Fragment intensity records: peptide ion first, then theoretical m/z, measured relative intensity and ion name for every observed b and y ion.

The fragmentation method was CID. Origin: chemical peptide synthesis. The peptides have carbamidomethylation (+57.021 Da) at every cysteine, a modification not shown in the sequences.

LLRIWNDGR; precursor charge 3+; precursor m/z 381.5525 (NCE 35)
458.741 → 100 "y7 2+"
515.283 → 53 "y8 2+"
461.210 → 36 "y4"
341.724 → 29 "b5 2+"
347.167 → 27 "y3"
232.140 → 22 "y2"
227.175 → 15 "b2"
456.259 → 14 "b7 2+"
398.745 → 11 "b6 2+"
496.361 → 6 "b4"
682.440 → 4 "b5"
231.109 → 3 "y4 2+"
647.290 → 3 "y5"
324.148 → 2 "y5 2+"
192.142 → 1 "b3 2+"
248.684 → 1 "b4 2+"
175.119 → 1 "y1"
484.769 → 1 "b8 2+"
760.374 → 1 "y6"
174.087 → 1 "y3 2+"
796.483 → 1 "b6"

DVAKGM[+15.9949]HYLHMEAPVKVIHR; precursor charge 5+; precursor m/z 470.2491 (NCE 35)
459.711 → 100 "b8 2+"
531.629 → 37 "y13 3+"
424.777 → 32 "y7 2+"
425.262 → 32 "y3"
524.330 → 28 "y4"
532.915 → 25 "b14 3+"
516.253 → 25 "b9 2+"
645.334 → 16 "y16 3+"
439.580 → 15 "y11 3+"
476.885 → 13 "b12 3+"
477.275 → 13 "y12 3+"
577.315 → 12 "y14 3+"
393.894 → 12 "y10 3+"
262.669 → 11 "y4 2+"
584.782 → 11 "b10 2+"
750.342 → 11 "b13 2+"
565.938 → 11 "b15 3+"
215.103 → 11 "b2"
414.235 → 11 "b4"
390.190 → 9 "b10 3+"
175.119 → 9 "y1"
175.448 → 9 "y4 3+"
848.403 → 8 "b15 2+"
848.547 → 8 "y7"
711.712 → 8 "y18 3+"
650.302 → 8 "b11 2+"
312.178 → 8 "y2"
715.408 → 8 "y12 2+"
618.292 → 7 "b6"
658.866 → 7 "y11 2+"
251.169 → 6 "y6 3+"
378.179 → 6 "b7 2+"
376.250 → 6 "y6 2+"
207.621 → 5 "b4 2+"
751.494 → 4 "y6"
608.636 → 4 "b16 3+"
213.135 → 4 "y3 2+"
679.353 → 4 "b18 3+"
306.809 → 4 "b8 3+"
307.199 → 4 "y8 3+"
626.327 → 4 "y15 3+"
350.214 → 4 "y9 3+"
326.716 → 3 "y5 2+"
286.140 → 2 "b3"
798.869 → 2 "b14 2+"
142.425 → 2 "y3 3+"
309.649 → 2 "b6 2+"
796.940 → 2 "y13 2+"
714.824 → 2 "b12 2+"
652.425 → 2 "y5"
252.455 → 1 "b7 3+"
755.350 → 1 "b7"
912.450 → 1 "b16 2+"
236.132 → 1 "b5 2+"
1031.498 → 1 "b9"
1031.546 → 1 "y17 2+"
865.470 → 1 "y14 2+"
1168.557 → 1 "b10"
471.256 → 1 "b5"
1018.526 → 1 "b18 2+"

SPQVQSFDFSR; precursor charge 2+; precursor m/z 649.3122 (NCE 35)
886.405 → 100 "y7"
758.347 → 79 "y6"
985.474 → 49 "y8"
605.796 → 37 "y10 2+"
412.219 → 31 "b4"
524.246 → 28 "y4"
671.315 → 27 "y5"
540.278 → 25 "b5"
409.219 → 24 "y3"
1113.532 → 17 "y9"
557.270 → 16 "y9 2+"
889.405 → 12 "b8"
313.151 → 9 "b3"
627.310 → 8 "b6"
262.151 → 5 "y2"
774.378 → 3 "b7"
1036.473 → 3 "b9"
443.706 → 3 "y7 2+"
1123.505 → 2 "b10"
185.092 → 1 "b2"
493.241 → 1 "y8 2+"
336.161 → 1 "y5 2+"
1210.585 → 1 "y10"

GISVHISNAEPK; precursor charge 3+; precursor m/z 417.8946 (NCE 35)
171.113 → 100 "b2"
244.166 → 41 "y2"
448.235 → 30 "y8 2+"
497.769 → 24 "y9 2+"
558.288 → 16 "y5"
645.320 → 15 "y6"
504.759 → 13 "b10 2+"
379.706 → 10 "y7 2+"
347.698 → 9 "b7 2+"
258.145 → 9 "b3"
444.245 → 8 "y4"
373.208 → 5 "y3"
758.404 → 4 "y7"
404.719 → 3 "b8 2+"
323.164 → 3 "y6 2+"
494.272 → 3 "b5"
279.648 → 3 "y5 2+"
440.238 → 3 "b9 2+"
553.285 → 2 "b11 2+"
357.213 → 2 "b4"
304.182 → 2 "b6 2+"
607.356 → 2 "b6"
694.388 → 1 "b7"
895.463 → 1 "y8"
147.113 → 1 "y1"
222.626 → 1 "y4 2+"
187.108 → 1 "y3 2+"
808.431 → 1 "b8"
247.640 → 1 "b5 2+"
879.468 → 1 "b9"
1008.511 → 1 "b10"
122.586 → 1 "y2 2+"
994.532 → 1 "y9"

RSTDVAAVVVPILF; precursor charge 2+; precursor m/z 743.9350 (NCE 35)
998.563 → 100 "b10"
489.307 → 64 "y4"
661.396 → 56 "b13 2+"
899.495 → 35 "b9"
588.376 → 28 "y5"
800.426 → 22 "b8"
604.854 → 18 "b12 2+"
687.444 → 15 "y6"
499.785 → 12 "b10 2+"
1208.700 → 9 "b12"
701.358 → 7 "b7"
279.170 → 6 "y2"
548.311 → 5 "b11 2+"
450.251 → 4 "b9 2+"
786.512 → 3 "y7"
630.321 → 2 "b6"
559.283 → 2 "b5"
400.717 → 1 "b8 2+"
857.549 → 1 "y8"
460.215 → 1 "b4"
928.587 → 1 "y9"
392.254 → 1 "y3"
1027.655 → 1 "y10"
345.188 → 1 "b3"
1321.784 → 1 "b13"

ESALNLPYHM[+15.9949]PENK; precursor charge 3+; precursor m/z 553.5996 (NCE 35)
572.776 → 100 "y9 2+"
629.798 → 92 "y10 2+"
516.234 → 55 "y8 2+"
686.340 → 13 "y11 2+"
721.858 → 9 "y12 2+"
487.251 → 2 "y4"
771.345 → 1 "y6"
634.286 → 1 "y5"
386.176 → 1 "y6 2+"
765.375 → 1 "y13 2+"
635.300 → 1 "b11 2+"
699.822 → 1 "b12 2+"
261.156 → 1 "y2"
756.843 → 1 "b13 2+"
725.383 → 1 "b7"
513.256 → 1 "b9 2+"
288.119 → 1 "b3"
628.330 → 1 "b6"
217.082 → 1 "b2"
244.129 → 1 "y4 2+"
586.774 → 1 "b10 2+"
390.198 → 1 "y3"
401.203 → 1 "b4"
1031.462 → 1 "y8"
934.409 → 1 "y7"
195.603 → 1 "y3 2+"
317.647 → 1 "y5 2+"
888.446 → 1 "b8"
1144.546 → 1 "y9"
1025.505 → 1 "b9"

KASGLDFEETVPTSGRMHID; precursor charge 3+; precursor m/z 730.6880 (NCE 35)
1013.483 → 100 "y9"
507.245 → 48 "y9 2+"
1031.481 → 35 "y19 2+"
1177.573 → 32 "b11"
972.468 → 31 "b18 2+"
1078.505 → 15 "b10"
995.962 → 14 "y18 2+"
815.383 → 9 "y7"
916.431 → 8 "y8"
903.938 → 8 "b17 2+"
719.372 → 7 "b7"
977.457 → 7 "b9"
809.880 → 7 "y14 2+"
384.188 → 6 "y3"
572.304 → 6 "b6"
848.415 → 6 "b8"
539.756 → 6 "b10 2+"
489.232 → 4 "b9 2+"
457.277 → 4 "b5"
671.329 → 4 "y5"
671.825 → 4 "y12 2+"
589.290 → 4 "b11 2+"
556.779 → 3 "y10 2+"
838.418 → 3 "b16 2+"
952.446 → 3 "y17 2+"
607.303 → 3 "y11 2+"
688.341 → 2 "b13 2+"
1112.552 → 2 "y10"
247.129 → 2 "y2"
458.719 → 2 "y8 2+"
515.228 → 1 "y4"
408.195 → 1 "y7 2+"
923.936 → 1 "y16 2+"
760.367 → 1 "b15 2+"
1213.599 → 1 "y11"
1029.010 → 1 "b19 2+"
360.190 → 1 "b7 2+"
344.193 → 1 "b4"
1375.674 → 1 "b13"
364.679 → 1 "y6 2+"
736.346 → 1 "y13 2+"
424.711 → 1 "b8 2+"
258.118 → 1 "y4 2+"
287.171 → 1 "b3"
229.142 → 1 "b5 2+"
1342.642 → 1 "y12"
336.168 → 1 "y5 2+"
1471.685 → 1 "y13"
1618.753 → 1 "y14"
1462.706 → 1 "b14"

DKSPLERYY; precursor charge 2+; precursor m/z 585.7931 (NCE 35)
840.425 → 100 "y6"
927.457 → 64 "y7"
528.280 → 24 "y8 2+"
331.161 → 18 "b3"
244.129 → 17 "b2"
495.256 → 8 "b8 2+"
501.246 → 6 "y3"
630.288 → 6 "y4"
420.716 → 5 "y6 2+"
464.232 → 5 "y7 2+"
743.372 → 4 "y5"
541.298 → 3 "b5"
670.341 → 3 "b6"
826.442 → 2 "b7"
345.145 → 2 "y2"
182.081 → 1 "y1"
989.505 → 1 "b8"
428.214 → 1 "b4"
413.725 → 1 "b7 2+"
372.190 → 1 "y5 2+"
335.674 → 1 "b6 2+"
271.153 → 1 "b5 2+"
1055.552 → 1 "y8"

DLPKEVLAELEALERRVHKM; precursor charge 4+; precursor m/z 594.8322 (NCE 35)
791.430 → 100 "y13 2+"
755.912 → 79 "y12 2+"
691.390 → 37 "y11 2+"
962.028 → 35 "y16 2+"
682.377 → 32 "b6"
634.848 → 31 "y10 2+"
413.745 → 29 "y6 2+"
527.956 → 27 "y13 3+"
711.398 → 20 "b13 2+"
847.972 → 19 "y14 2+"
743.090 → 15 "b19 3+"
570.327 → 15 "y9 2+"
684.386 → 15 "y17 3+"
461.263 → 13 "y11 3+"
795.461 → 12 "b7"
498.274 → 11 "b9 2+"
454.266 → 10 "b4"
897.506 → 9 "y15 2+"
641.688 → 9 "y16 3+"
229.118 → 9 "b2"
995.541 → 8 "b9"
504.277 → 8 "y12 3+"
670.382 → 6 "y5"
866.498 → 6 "b8"
583.309 → 5 "b5"
415.212 → 5 "y3"
534.808 → 5 "y8 2+"
478.266 → 4 "y7 2+"
754.431 → 4 "y19 3+"
569.649 → 4 "b15 3+"
514.281 → 4 "y4"
619.337 → 3 "b11 2+"
380.554 → 3 "y9 3+"
775.919 → 3 "b14 2+"
1026.075 → 2 "y17 2+"
278.153 → 2 "y2"
654.705 → 2 "b17 3+"
654.856 → 2 "b12 2+"
554.816 → 2 "b10 2+"
398.234 → 2 "b7 2+"
621.683 → 2 "b16 3+"
598.673 → 1 "y15 3+"
276.166 → 1 "y6 3+"
826.483 → 1 "y6"
1108.625 → 1 "b10"
326.171 → 1 "b3"
335.694 → 1 "y5 2+"
932.020 → 1 "b16 2+"
1237.667 → 1 "b11"
1308.705 → 1 "b12"
700.392 → 1 "b18 3+"
1074.602 → 1 "y18 2+"
1068.609 → 1 "y8"
292.158 → 1 "b5 2+"
1050.084 → 1 "b18 2+"
257.644 → 1 "y4 2+"
955.525 → 1 "y7"
208.110 → 1 "y3 2+"
1550.831 → 1 "b14"
224.132 → 1 "y5 3+"
172.098 → 1 "y4 3+"
981.555 → 1 "b17 2+"
1421.789 → 1 "b13"

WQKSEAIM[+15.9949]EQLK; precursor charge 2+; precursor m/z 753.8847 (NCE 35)
1064.529 → 100 "y9"
596.816 → 91 "y10 2+"
1192.624 → 72 "y10"
848.455 → 30 "y7"
315.145 → 29 "b2"
977.497 → 25 "y8"
664.333 → 25 "y5"
777.417 → 18 "y6"
843.436 → 15 "b7"
530.272 → 14 "b4"
659.315 → 12 "b5"
660.845 → 11 "y11 2+"
730.352 → 10 "b6"
1360.657 → 8 "b11"
443.240 → 8 "b3"
517.298 → 8 "y4"
680.832 → 7 "b11 2+"
624.290 → 7 "b10 2+"
1119.514 → 6 "b9"
1247.573 → 6 "b10"
388.255 → 5 "y3"
990.471 → 4 "b8"
260.197 → 3 "y2"
560.261 → 2 "b9 2+"
389.212 → 1 "y6 2+"
1320.683 → 1 "y11"
489.252 → 1 "y8 2+"
424.731 → 1 "y7 2+"
422.222 → 1 "b7 2+"

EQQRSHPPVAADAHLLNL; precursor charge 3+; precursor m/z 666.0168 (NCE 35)
866.473 → 100 "y8"
615.846 → 61 "y12 2+"
766.359 → 42 "b6"
762.869 → 20 "b14 2+"
875.953 → 19 "b16 2+"
819.411 → 14 "b15 2+"
658.821 → 13 "b12 2+"
694.339 → 12 "b13 2+"
680.409 → 6 "y6"
609.372 → 5 "y5"
530.270 → 5 "b9 2+"
601.307 → 4 "b11 2+"
567.319 → 3 "y11 2+"
629.300 → 3 "b5"
863.412 → 3 "b7"
1133.631 → 3 "y11"
246.145 → 3 "y2"
383.683 → 2 "b6 2+"
937.510 → 2 "y9"
565.789 → 2 "b10 2+"
432.210 → 2 "b7 2+"
932.974 → 2 "b17 2+"
472.313 → 2 "y4"
359.229 → 2 "y3"
1230.684 → 1 "y12"
795.436 → 1 "y7"
480.736 → 1 "b8 2+"
433.740 → 1 "y8 2+"
960.465 → 1 "b8"
684.375 → 1 "y13 2+"
386.167 → 1 "b3"
1036.579 → 1 "y10"
1201.607 → 1 "b11"
1059.533 → 1 "b9"
398.222 → 1 "y7 2+"
258.108 → 1 "b2"
1130.570 → 1 "b10"
1316.634 → 1 "b12"
315.154 → 1 "b5 2+"
1387.671 → 1 "b13"